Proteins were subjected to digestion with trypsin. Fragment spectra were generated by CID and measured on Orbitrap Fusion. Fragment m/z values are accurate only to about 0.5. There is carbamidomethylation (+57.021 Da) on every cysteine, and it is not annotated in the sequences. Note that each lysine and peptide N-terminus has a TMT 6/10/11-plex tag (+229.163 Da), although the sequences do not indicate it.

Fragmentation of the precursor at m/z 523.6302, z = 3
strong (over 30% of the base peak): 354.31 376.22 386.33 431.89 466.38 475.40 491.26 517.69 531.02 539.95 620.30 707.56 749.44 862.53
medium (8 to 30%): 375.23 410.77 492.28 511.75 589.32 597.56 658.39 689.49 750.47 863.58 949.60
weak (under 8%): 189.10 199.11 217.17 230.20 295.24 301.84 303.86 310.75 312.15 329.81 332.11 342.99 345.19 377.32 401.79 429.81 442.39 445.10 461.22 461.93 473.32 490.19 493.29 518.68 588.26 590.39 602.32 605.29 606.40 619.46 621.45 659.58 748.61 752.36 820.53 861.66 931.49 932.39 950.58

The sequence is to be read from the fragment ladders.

The neutral mass is 1567.869 Da for the 3+ precursor at m/z 523.6302.

The y ions, taken from the C-terminus, build up from water plus a proton (19.018):
y1 376.22: +357.20 = K(+229.16)
y2 491.26: +115.04 = D
y3 620.30: +129.04 = E
y5 820.53: +200.23 = a gap (could be A + E, or L/I + S, or T + V, in either order)
Subtract the last y ion from the whole peptide (MH+): 748.35 = a gap that this step does not resolve

Starting from a proton (1.007), the b series reads from the N-terminus:
b2 442.39: +441.38 = a gap (could be D + P, or L/I + V, after taking off the terminal +229.16, in either order)
b3 589.32: +146.93 = F
b4 749.44: +160.12 = C(+57.02)
b5 862.53: +113.09 = L/I
b6 949.60: +87.07 = S
From the last b ion to the whole peptide (MH+ - H2O): 601.27 = a gap that this step does not resolve

Putting the steps together: (441.38 Da)FCLSEDK. This is not a full sequence. Any L could be I.

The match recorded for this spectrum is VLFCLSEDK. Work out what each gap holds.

[TMT6plex]-VL accounts for the 441.38 gap (calc. 441.315).
Whole peptide: calculated 1567.869 Da, measured 1567.869.

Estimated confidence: 99%
Peak assignments:
491.26,y(2)
517.69,prec-H2O 3+
475.40,b(6) 2+
531.02,b(7)-H2O 2+
431.89,b(5) 2+
620.30,y(3)
862.53,b(5)
376.22,y(1)
539.95,b(7) 2+
354.31,y(4) 2+
466.38,b(6)-H2O 2+
749.44,b(4)
597.56,b(8) 2+
375.23,b(4) 2+
863.58,b(5) isotope
492.28,y(2) isotope
589.32,b(3)
750.47,b(4) isotope
949.60,b(6)
410.77,y(5) 2+
621.45,y(3) isotope
345.19,y(4)-H2O 2+
310.75,y(3) 2+
442.39,b(2)
473.32,y(2)-H2O
602.32,y(3)-H2O
820.53,y(5)
377.32,y(1) isotope
950.58,b(6) isotope
931.49,b(6)-H2O
588.26,b(8)-H2O 2+
590.39,b(3) isotope
932.39,b(6)-H2O isotope